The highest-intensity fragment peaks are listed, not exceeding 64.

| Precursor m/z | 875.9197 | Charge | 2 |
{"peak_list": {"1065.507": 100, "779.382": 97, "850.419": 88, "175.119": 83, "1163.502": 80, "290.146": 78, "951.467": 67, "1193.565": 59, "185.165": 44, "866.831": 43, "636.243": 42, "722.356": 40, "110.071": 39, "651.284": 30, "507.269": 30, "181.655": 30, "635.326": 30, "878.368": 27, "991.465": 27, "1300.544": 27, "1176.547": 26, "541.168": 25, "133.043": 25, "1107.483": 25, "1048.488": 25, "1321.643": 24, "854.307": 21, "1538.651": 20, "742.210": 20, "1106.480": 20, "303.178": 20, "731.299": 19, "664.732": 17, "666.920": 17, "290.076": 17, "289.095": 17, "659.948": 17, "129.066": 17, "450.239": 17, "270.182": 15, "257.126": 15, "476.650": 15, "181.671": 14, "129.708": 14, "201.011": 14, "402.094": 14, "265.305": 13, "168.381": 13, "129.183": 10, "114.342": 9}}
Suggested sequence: VLGC[Carbamidomethyl]QQNTAGSGAGFGAR, near certain, 99%
Modified residues: carbamidomethylation on C4 | Molecular formula: C71H115N25O25S | Precursor mass error: +1.8 ppm | Matched intensity: 54% | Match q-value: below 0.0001 | Source protein: Possible secreted protein (Rv0398c, P95206) | Species: Mycobacterium tuberculosis | Order taken from the database: V1-L2, G12-A13, G16-A17
Ion assignments:
  1065.51 y12
  779.38 y9
  850.42 y10
  175.12 y1
  951.47 y11
  1193.57 y13
  185.17 a2
  722.36 y8
  507.27 y5
  635.33 y7
  1176.55 y13-NH3
  133.04 imm(C(cam))
  1048.49 y12-NH3
  1321.64 y14
  1538.65 y16
  303.18 y3
  289.10 C[Carbamidomethyl]Q internal
  129.07 AG internal
  450.24 y4
  270.18 b3
  257.13 QQ internal
Apparently also in the isolation window: EC[Carbamidomethyl]C[Carbamidomethyl]HGDLLEC[Carbamidomethyl]ADDR [z=2] - y2 290.15, y5 636.24, y7 878.37, y9 1106.48, y10 1163.50

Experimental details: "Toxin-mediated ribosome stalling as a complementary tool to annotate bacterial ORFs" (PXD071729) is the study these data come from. The sample derives from Mycobacterium tuberculosis H37Rv. Digested with trypsin. The mass spectrometer was Orbitrap Eclipse.